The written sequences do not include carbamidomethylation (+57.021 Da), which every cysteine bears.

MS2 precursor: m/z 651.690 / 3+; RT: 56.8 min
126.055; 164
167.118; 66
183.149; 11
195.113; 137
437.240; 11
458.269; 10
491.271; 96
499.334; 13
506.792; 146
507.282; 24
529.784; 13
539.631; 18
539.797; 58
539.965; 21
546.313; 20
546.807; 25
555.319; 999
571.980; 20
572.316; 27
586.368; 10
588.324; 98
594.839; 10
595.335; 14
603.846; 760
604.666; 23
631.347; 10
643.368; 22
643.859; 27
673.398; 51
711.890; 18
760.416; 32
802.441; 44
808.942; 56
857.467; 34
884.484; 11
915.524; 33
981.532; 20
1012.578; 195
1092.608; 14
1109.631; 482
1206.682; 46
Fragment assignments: none made
Peptide call: none found

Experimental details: Enzymatic digestion was performed using trypsin. Mass spectrometer Orbitrap Exploris 480, fragmentation HCD.